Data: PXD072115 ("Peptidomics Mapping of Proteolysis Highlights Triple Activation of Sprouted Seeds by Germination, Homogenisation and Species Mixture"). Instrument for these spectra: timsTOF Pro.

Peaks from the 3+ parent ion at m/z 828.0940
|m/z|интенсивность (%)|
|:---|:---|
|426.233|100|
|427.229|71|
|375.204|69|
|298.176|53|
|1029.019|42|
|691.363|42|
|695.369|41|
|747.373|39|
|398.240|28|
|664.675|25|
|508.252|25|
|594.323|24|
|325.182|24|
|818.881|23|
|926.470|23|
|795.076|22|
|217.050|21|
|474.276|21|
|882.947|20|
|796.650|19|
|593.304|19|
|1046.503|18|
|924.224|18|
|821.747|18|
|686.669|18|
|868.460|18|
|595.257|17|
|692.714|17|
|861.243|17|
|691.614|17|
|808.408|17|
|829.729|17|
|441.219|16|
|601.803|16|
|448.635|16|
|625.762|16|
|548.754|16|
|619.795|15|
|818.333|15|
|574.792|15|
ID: TPVQPATMPSEKIQNLGSEVPMK (prob. 90%)
Modified residues: none | Error: -0.2 ppm | Matched intensity: 42% | Protein: NADPH-dependent aldehyde reductase 1, chloroplastic-like (LOC101505375, A0A1S2YP40) | Residues: 232-254 | Observed mass: 2481.260 Da | Cleavage: one end was not made by the enzyme | Residues the ladder does not order: T1-V3, P5-A6, M8-L16, G17-E19, P21-K23
Identified fragments: y3+ at 375.204 | y4+ at 474.276 | y7+ at 747.373 | y19++ at 1029.019 | b3+ at 298.176 | b4+ at 426.233 | b6+ at 594.323 | b7+ at 695.369 | b16++ at 868.460 | b8-H2O+ at 808.408 | a4+ at 398.240